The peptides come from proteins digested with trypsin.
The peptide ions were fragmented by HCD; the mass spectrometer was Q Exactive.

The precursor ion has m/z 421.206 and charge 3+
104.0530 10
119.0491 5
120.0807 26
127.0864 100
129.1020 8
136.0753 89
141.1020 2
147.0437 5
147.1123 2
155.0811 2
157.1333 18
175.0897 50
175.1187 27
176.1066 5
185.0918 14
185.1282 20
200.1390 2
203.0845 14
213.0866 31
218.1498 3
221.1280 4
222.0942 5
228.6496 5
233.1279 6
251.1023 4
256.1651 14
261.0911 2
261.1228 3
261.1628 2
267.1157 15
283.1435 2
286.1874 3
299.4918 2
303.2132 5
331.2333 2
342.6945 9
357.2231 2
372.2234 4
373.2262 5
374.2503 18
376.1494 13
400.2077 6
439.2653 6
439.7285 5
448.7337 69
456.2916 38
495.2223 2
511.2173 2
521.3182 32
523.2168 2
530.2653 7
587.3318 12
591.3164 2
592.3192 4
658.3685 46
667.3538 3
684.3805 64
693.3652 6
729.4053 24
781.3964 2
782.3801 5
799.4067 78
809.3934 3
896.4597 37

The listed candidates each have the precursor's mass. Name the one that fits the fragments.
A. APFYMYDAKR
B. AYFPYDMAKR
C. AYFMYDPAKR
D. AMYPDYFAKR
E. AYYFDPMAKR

Choice D, AMYPDYFAKR. b and y ions that find a matching peak: 3 for A, 3 for B, 3 for C, 13 for D and 3 for E.

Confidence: 99%
Assigned peaks:
136.0753 → immonium Y
799.4067 → y6
448.7337 → y7++
684.3805 → y5
175.0897 → a2
896.4597 → y7
521.3182 → y4
213.0866 → int. PD
175.1187 → y1
120.0807 → immonium F
374.2503 → y3
185.0918 → int. PD-CO
203.0845 → b2
376.1494 → int. YPD
104.0530 → immonium M
342.6945 → y5++
530.2653 → y8++
400.2077 → y6++
233.1279 → int. YP-CO
782.3801 → y6-NH3
439.7285 → y7-H2O++
303.2132 → y2
261.1228 → int. YP
286.1874 → y2-NH3
667.3538 → y5-NH3
357.2231 → y3-NH3
261.1628 → y4++
781.3964 → y6-H2O
523.2168 → int. PDYF
200.1390 → int. AK
299.4918 → y7+++